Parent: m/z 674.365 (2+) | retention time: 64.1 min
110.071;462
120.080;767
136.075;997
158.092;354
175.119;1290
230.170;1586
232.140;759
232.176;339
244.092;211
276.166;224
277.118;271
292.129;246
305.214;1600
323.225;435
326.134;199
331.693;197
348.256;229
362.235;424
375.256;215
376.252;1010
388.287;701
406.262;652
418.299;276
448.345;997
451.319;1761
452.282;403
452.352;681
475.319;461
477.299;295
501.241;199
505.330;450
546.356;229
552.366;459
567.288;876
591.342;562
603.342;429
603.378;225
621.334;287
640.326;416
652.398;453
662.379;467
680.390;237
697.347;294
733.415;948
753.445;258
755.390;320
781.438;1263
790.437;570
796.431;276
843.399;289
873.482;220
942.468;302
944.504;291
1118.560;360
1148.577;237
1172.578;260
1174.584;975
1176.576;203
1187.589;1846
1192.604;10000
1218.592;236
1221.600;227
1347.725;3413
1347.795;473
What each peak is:
- 175.119: y1
- 276.166: y2
- 567.288: y4
- 843.399: y6
- 942.468: y7
- 406.262: b1
- 505.330: b2
- 652.398: b3
- 781.438: b4
- 944.504: b5
- 158.092: y1-NH3
- 753.445: a4
- 1347.725: precursor
- 120.080: Imm-F
- 136.075: Imm-Y
- 305.214: cleaved tag
Proposed peptides: {"[TMTpro]-TVFEYQTR": "99%"}
Mods: a TMTpro tag on the N-terminus; Theoretical neutral mass: 1346.7155 Da; Explained intensity: 29%; Bonds covered: 7 of 7; Protein's organism: Mus musculus; Stretches of unproven order: none

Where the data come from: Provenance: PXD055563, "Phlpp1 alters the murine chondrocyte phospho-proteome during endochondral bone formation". This one is from Mus musculus. Recorded for this sample: material: chondrocytes; extract: total protein (unenriched); fraction: 04. Proteins were cut into peptides with trypsin. The mass spectrometer was Orbitrap Fusion Lumos.